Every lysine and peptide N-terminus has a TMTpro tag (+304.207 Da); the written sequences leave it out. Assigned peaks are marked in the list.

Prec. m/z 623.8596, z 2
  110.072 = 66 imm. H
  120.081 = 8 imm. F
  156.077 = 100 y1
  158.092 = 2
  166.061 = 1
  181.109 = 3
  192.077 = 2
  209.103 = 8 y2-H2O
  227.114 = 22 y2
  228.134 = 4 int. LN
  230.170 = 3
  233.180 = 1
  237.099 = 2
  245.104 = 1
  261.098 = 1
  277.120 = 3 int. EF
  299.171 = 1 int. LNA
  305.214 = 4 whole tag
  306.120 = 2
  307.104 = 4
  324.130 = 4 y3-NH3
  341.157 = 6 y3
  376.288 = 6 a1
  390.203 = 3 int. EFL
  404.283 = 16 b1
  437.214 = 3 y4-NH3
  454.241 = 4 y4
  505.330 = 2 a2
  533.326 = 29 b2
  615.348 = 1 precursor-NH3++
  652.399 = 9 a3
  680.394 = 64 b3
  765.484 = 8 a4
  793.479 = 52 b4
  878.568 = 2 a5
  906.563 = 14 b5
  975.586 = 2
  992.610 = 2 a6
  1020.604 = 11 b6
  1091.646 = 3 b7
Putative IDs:
  VEFLLNAH [0.99]
Elemental formula: C52[13C]7H92N12[15N]2O15; Calculated monoisotopic mass: 1245.7042 Da; Backbone bonds with an ion: 7 of 7; From protein: Collagen alpha-3(VI) chain (COL6A3, P12111); Protein positions: 1282-1289; Species: Homo sapiens; Order not fixed by the main ion series: none

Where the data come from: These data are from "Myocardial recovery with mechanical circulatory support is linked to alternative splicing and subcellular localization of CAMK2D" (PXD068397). Derived from Homo sapiens. Digested with trypsin. For these measurements the instrument was Q Exactive HF-X. Multiply charged fragments may be listed at their singly charged m/z, since the data were charge-deconvoluted.